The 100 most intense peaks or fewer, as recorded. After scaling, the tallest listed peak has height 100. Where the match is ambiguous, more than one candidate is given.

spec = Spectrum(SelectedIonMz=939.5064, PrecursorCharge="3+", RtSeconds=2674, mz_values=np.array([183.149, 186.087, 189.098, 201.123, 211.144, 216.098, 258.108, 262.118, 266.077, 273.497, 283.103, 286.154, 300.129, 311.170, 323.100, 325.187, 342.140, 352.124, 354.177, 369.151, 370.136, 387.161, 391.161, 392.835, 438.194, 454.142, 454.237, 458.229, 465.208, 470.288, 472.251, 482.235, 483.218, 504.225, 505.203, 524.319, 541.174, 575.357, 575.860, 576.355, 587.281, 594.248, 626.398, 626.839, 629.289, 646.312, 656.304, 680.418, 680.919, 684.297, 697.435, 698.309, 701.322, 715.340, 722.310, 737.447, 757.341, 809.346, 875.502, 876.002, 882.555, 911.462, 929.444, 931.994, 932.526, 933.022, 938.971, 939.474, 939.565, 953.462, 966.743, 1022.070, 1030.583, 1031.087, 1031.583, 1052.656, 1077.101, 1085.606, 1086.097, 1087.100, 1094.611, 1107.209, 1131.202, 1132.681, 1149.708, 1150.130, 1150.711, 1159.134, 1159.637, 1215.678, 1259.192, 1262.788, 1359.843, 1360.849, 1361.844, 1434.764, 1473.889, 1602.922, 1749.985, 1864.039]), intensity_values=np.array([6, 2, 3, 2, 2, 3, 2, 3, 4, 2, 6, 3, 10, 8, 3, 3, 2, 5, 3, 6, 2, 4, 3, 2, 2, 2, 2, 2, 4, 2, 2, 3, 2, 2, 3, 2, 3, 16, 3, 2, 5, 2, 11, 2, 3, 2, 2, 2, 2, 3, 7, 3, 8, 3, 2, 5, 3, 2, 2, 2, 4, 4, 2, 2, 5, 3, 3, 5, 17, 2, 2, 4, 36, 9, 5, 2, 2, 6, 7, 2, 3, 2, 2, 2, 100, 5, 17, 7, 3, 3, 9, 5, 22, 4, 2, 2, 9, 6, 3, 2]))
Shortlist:
1. NGQSIEQPVNFENPIPLGGKAPLQLR 99%
PTMs: none | Theoretical neutral mass: 2815.4981 Da | Share of listed intensity explained: 78% | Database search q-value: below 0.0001 | Protein: Fatty acid synthase subunit beta (CTHT_0037750, G0S867) | Position in protein: 1550-1575 | Protein's organism: Chaetomium thermophilum | Measured neutral mass: 2815.497 Da | Residues whose order the peaks leave open: N1-Q3, P8-V9, G19-K20, P22-R26
Matched peaks: internal-PI-28 = 183.15, internal-GQ = 186.09, internal-SI = 201.12, internal-PI = 211.14, internal-QS = 216.10, internal-EQ = 258.11, internal-NF = 262.12, b3-17 = 283.10, b3 = 300.13, internal-PVN = 311.17, internal-QPV = 325.19, b4-18 = 369.15, b4-17 = 370.14, b4 = 387.16, internal-NFE = 391.16, y9(2+) = 470.29, b5-18 = 482.24, b5-17 = 483.22, internal-NFEN = 505.20, internal-PLGGKA = 524.32, y11(2+) = 575.36, y11(2+) isotope = 575.86, internal-PVNFE = 587.28, y5 = 626.40, b6 = 629.29, y13(2+) = 680.42, y13(2+) isotope = 680.92, y6 = 697.44, internal-PVNFEN = 701.32, y14(2+) = 737.45, b7 = 757.34, y16(2+) = 875.50, y16(2+) isotope = 876.00, y8 = 882.56, y17(2+) = 932.53, y17(2+) isotope = 933.02, b9 = 953.46, y19-17(2+) = 1022.07, y19(2+) = 1030.58, y19(2+) isotope = 1031.09, y19(2+) 2nd isotope = 1031.58, y10 = 1052.66, y20-18(2+) = 1085.61, y20(2+) = 1094.61, y11-17 = 1132.68, y11 = 1149.71, y21-18(2+) = 1150.13, y11 isotope = 1150.71, y21(2+) = 1159.13, y21(2+) isotope = 1159.64, y22(2+) = 1215.68, y23(2+) = 1259.19, y12 = 1262.79, y13 = 1359.84, y13 isotope = 1360.85, y13 2nd isotope = 1361.84, y14 = 1473.89, y15 = 1602.92, y16 = 1749.99, y17 = 1864.04

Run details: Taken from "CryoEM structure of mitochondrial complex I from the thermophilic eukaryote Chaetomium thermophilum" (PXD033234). The origin of the sample is Thermochaetoides thermophila. Recorded for this sample: material: purified mitochondrial complex I. Digestion: trypsin. Measured on Orbitrap Fusion Lumos (HCD).